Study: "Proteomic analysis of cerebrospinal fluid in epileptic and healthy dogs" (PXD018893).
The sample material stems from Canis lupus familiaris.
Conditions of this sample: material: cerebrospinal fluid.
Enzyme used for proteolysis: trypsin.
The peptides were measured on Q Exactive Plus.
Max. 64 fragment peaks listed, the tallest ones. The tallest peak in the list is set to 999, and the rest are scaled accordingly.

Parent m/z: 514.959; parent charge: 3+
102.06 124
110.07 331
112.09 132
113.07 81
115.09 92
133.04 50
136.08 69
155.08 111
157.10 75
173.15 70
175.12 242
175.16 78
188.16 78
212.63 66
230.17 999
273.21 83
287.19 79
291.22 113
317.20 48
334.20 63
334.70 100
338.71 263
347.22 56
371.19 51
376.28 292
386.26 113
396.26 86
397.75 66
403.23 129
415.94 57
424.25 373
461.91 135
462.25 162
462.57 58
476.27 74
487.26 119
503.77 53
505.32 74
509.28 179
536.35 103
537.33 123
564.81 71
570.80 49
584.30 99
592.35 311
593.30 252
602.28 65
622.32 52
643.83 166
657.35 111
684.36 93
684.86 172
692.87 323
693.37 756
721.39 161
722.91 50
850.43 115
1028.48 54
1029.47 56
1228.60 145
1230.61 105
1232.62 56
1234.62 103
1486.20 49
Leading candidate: (tmt)-GHLREESEK(tmt)
Confidence: firm
Molecular formula: C60[13C]8H113N17[15N]2O21
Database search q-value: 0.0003
Residues the ladder does not order: none
Assigned peaks: 102.06 imm. E, 110.07 imm. H, 112.09 imm. R-NH3, 212.63 b2++, 230.17 intact tag, 287.19 b1, 338.71 b4-NH3++, 347.22 b4++, 376.28 y1, 396.26 a2, 403.23 b5-NH3++, 424.25 b2, 476.27 b6++, 503.77 y6++, 505.32 y2, 509.28 prec-NH3+++, 537.33 b3, 584.30 b8++, 592.35 y3, 721.39 y4, 850.43 y5